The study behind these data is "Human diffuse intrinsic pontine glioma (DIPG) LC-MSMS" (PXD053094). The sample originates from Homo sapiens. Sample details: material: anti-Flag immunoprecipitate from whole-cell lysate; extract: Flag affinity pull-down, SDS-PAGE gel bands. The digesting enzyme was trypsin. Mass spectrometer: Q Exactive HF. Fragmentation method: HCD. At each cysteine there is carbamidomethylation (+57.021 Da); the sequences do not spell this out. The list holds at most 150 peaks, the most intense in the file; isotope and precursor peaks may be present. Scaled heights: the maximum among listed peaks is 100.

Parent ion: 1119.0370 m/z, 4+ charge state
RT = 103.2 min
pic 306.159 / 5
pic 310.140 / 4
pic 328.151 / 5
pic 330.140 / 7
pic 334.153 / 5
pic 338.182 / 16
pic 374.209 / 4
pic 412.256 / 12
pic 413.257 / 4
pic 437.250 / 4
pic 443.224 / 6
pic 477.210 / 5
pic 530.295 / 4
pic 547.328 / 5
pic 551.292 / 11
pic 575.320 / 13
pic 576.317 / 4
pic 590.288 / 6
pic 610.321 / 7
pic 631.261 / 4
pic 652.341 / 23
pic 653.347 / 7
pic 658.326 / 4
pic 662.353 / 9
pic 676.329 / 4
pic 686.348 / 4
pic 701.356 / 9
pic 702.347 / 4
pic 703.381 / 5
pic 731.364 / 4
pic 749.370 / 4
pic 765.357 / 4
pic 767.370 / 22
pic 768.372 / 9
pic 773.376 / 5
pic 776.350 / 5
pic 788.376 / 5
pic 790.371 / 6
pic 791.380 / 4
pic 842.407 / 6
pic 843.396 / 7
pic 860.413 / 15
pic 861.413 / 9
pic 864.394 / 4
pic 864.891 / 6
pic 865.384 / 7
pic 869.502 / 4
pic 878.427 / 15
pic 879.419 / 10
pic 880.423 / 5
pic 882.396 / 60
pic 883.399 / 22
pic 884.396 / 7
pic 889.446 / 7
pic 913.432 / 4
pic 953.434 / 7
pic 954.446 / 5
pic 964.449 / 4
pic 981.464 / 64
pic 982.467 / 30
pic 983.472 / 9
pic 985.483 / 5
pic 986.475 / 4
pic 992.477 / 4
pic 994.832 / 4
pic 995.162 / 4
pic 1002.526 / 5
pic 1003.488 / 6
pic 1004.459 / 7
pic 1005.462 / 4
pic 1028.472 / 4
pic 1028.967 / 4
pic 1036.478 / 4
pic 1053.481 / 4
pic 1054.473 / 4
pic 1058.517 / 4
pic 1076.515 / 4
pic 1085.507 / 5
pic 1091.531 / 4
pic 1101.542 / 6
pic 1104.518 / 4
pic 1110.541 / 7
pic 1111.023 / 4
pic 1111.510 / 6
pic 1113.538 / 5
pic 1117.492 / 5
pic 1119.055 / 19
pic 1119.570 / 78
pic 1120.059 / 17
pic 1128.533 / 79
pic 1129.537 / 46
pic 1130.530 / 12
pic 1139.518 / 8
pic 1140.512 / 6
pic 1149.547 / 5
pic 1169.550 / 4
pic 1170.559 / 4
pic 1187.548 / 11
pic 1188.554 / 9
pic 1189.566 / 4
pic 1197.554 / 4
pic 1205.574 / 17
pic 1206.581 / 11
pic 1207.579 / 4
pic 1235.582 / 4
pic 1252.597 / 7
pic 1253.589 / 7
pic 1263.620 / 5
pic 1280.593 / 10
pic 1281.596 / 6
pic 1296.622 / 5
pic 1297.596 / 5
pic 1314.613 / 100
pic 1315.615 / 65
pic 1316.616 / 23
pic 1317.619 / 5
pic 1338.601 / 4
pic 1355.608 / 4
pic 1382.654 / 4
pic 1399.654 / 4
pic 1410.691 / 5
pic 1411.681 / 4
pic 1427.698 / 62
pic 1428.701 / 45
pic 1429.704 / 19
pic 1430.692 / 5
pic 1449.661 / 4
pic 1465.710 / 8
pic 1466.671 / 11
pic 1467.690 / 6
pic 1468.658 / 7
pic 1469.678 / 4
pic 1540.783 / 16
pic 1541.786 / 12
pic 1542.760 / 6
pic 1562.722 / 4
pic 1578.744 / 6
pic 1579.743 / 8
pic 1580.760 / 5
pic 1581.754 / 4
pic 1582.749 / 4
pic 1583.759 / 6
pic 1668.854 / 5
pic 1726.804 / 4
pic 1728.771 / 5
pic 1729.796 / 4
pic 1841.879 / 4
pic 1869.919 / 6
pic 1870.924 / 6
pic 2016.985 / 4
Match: GLQLYSSEPTEPYLSSQNYGELFSNQIIWFVDDTNVYR, secure
Chemical formula: C204H294N48O66 | Calculated mass: 4472.1125 Da | Intensity explained: 62% | Bonds covered: 20 of 37 | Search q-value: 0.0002 | From protein: Pre-mRNA-processing-splicing factor 8 (PRPF8, Q6P2Q9) | Taxon: Homo sapiens | Precursor neutral mass: 4472.119 Da | Order not fixed by the main ion series: G1-L2, Q3-L4, S7-E8, P9-E11, P12-L22, S24-N25, Y37-R38
Ion assignments:
1314.613: y10
1128.533: y9
1315.615: y10+i
981.464: y8
1427.698: y11
882.396: y7
1129.537: y9+i
1428.701: y11+i
982.467: y8+i
1316.616: y10+2i
652.341: y5
767.370: y6
883.399: y7+i
1429.704: y11+2i
1205.574: b11
338.182: y2
1540.783: y12
878.427: b8
860.413: b8-H2O
575.320: b5
412.256: b4
1130.530: y9+2i
1541.786: y12+i
1206.581: b11+i
551.292: y4
701.356: PTEPYL internal
768.372: y6+i
861.413: b8-H2O+i
662.353: b6
983.472: y8+2i
330.140: SQN internal
653.347: y5+i
884.396: y7+2i
1111.510: y9-NH3
1869.919: y15
1870.924: y15+i
443.224: SNQI internal
306.159: WF-CO internal
1297.596: y10-NH3
334.153: WF internal
477.210: FSNQ internal
1668.854: y13
547.328: a5
328.151: EPT internal
1317.619: y10+3i
676.329: PYLSSQ internal
864.394: y7-H2O
310.140: EPT-H2O internal
374.209: PYL internal
1076.515: y36^4
2016.985: y16
437.250: y3
1058.517: b10-H2O
413.257: IIW internal
1207.579: b11+2i